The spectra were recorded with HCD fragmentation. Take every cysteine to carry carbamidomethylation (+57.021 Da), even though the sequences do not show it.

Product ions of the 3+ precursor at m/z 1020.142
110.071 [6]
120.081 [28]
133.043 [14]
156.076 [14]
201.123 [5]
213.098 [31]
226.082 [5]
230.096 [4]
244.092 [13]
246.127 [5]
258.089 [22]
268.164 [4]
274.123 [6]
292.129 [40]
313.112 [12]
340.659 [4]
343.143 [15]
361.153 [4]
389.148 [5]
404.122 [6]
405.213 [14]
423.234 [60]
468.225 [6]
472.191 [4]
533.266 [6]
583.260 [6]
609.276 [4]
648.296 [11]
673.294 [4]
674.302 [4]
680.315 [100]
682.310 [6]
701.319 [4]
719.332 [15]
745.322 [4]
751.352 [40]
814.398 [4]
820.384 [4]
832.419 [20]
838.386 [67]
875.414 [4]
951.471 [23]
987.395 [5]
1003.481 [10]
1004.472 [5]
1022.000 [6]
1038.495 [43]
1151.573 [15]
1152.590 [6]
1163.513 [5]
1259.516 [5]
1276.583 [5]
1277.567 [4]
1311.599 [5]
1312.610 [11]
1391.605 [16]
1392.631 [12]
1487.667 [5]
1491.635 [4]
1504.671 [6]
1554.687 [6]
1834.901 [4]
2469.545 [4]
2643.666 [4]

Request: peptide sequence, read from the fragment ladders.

The precursor's neutral mass is 3057.404 Da, given m/z 1020.142 and charge 3+.

For the y series, read from the C-terminus and start from water plus a proton (19.018):
y1 156.076: +137.058 = H
y2 213.098: +57.022 = G
y4 423.234: +210.136 = a mass that would fit L/I + P
y5 583.260: +160.026 = C(+57.02)
y6 680.315: +97.055 = P
y7 751.352: +71.037 = A
y8 838.386: +87.034 = S
y9 951.471: +113.085 = L/I
y10 1038.495: +87.024 = S
y11 1151.573: +113.078 = L/I
y12 1311.599: +160.026 = C(+57.02)
y14 1554.687: +243.088 = a mass that would fit D + Q, or E + N, or G + W
Subtracting the last y ion from MH+: 1503.72 = a gap (residues unknown)

From a start of one proton (1.007), the b ions read from the N-terminal end:
b ion 292.129: +291.122 = a mass that would fit Q + Y
b ion 405.213: +113.084 = L/I
b ion 533.266: +128.053 = Q
b ion 648.296: +115.030 = D
b ion 719.332: +71.036 = A
b ion 832.419: +113.087 = L/I
b ion 1003.481: +171.062 = a mass that would fit G + N
b ion 1163.513: +160.032 = C(+57.02)
b ion 1276.583: +113.070 = L/I
b ion 1391.605: +115.022 = D

Joining the ladders at b 1391.605 and y 1554.687: 113.13 = L/I

The steps fix [291.122]LQDAL[171.062]CLDL[243.088]CLSLSAPC[210.136]GH, where a mass stands for residues that they leave open. Mass does not tell L from I, so L stands for either.

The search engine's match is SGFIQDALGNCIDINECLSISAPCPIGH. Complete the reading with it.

SGF accounts for the 291.122 gap (calc. 291.122).
GN accounts for the 171.062 gap (calc. 171.064).
NE accounts for the 243.088 gap (calc. 243.086).
PI accounts for the 210.136 gap (calc. 210.137).
Total: 3057.399 Da calculated, 3057.404 Da from the precursor.

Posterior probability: 0.99
Assignments:
y1: 156.076
y2: 213.098
y4: 423.234
y5: 583.260
y6: 680.315
y6^2: 340.659
y7: 751.352
y8: 838.386
y9: 951.471
y10: 1038.495
y11: 1151.573
y12: 1311.599
y14: 1554.687
b3: 292.129
b4: 405.213
b5: 533.266
b6: 648.296
b7: 719.332
b8: 832.419
b10: 1003.481
b11: 1163.513
b12: 1276.583
b13: 1391.605
y8-H2O: 820.384
b3-H2O: 274.123
b7-H2O: 701.319
b8-H2O: 814.398
b14-NH3: 1487.667
internal LS: 201.123
internal PC-CO: 230.096
internal QD: 244.092
internal PC: 258.089
internal PIG: 268.164
internal CLS-H2O: 343.143
internal CLS: 361.153
internal CID: 389.148
internal NEC: 404.122
internal PCPI: 468.225
immonium H: 110.071
immonium F: 120.081
immonium C(cam): 133.043